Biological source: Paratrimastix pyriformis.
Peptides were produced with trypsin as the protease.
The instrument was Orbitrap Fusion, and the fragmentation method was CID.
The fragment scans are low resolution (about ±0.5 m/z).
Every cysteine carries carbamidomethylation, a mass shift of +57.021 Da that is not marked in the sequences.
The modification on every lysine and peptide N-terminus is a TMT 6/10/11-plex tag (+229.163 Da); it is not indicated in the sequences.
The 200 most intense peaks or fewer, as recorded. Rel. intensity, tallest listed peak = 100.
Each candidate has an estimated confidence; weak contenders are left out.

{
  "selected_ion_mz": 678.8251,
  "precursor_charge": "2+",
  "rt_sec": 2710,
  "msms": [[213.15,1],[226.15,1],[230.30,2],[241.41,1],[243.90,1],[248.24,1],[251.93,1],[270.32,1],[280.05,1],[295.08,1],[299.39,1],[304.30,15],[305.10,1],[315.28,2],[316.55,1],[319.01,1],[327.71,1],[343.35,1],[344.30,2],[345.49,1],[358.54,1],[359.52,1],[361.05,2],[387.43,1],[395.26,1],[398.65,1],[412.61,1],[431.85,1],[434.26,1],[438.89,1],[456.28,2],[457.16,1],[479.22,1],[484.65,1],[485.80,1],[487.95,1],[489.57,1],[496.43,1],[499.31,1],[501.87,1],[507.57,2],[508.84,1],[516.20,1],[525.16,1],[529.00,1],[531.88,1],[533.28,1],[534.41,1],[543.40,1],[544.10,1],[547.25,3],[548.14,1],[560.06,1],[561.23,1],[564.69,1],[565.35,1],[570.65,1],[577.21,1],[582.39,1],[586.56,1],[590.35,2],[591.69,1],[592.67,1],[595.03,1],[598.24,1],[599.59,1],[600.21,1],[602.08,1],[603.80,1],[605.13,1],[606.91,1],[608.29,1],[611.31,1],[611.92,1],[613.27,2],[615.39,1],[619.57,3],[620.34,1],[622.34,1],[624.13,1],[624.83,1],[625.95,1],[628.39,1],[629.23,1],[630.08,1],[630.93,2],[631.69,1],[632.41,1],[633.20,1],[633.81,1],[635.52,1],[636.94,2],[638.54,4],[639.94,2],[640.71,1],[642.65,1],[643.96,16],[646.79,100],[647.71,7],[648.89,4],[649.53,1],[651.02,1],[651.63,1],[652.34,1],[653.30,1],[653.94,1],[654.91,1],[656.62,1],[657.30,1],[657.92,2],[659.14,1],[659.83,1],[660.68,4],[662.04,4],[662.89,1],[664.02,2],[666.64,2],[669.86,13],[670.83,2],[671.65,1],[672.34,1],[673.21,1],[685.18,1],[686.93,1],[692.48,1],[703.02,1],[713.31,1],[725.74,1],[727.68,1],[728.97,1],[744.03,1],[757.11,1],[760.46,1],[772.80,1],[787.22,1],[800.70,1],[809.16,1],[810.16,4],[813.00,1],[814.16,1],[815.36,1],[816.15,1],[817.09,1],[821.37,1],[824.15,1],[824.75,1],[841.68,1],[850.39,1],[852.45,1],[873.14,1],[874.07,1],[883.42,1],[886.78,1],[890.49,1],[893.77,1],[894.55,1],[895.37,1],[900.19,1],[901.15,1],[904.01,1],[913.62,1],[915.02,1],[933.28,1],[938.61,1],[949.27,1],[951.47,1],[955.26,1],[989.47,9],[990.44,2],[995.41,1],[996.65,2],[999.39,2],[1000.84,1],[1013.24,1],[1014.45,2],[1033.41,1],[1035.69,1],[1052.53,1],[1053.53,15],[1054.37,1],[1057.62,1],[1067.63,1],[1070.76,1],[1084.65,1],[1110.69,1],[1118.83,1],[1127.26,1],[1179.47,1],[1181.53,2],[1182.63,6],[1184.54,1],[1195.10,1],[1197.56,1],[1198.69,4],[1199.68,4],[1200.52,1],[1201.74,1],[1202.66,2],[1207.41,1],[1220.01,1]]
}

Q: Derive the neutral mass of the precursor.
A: The value is 1355.636 Da, the product of (m/z − 1.00728) and 2.

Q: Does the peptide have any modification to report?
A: Yes. Modification(s): oxidation on M3.

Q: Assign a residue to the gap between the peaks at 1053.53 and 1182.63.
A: Here the gap is 129.10, a match for glutamate (E) with its residue mass of 129.04.

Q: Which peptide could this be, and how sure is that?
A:
- NYM[Oxidation]AVNDER (very strong)

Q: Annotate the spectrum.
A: [(304.30, "y2 +ER"), (344.30, "b1 +N"), (1053.53, "b7"), (1182.63, "b8 +E"), (669.86, "precursor-H2O^2"), (1054.37, "b7+i")]

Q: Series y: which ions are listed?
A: y2.

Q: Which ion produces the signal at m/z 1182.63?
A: m/z 1182.63 = b8; the first 8 residues (NYMAVNDE), charge 1+.

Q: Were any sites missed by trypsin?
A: No.

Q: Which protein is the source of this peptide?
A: Multidrug resistance-associated protein (PAPYR_3321, A0ABQ8UMA8), residues 354 to 362.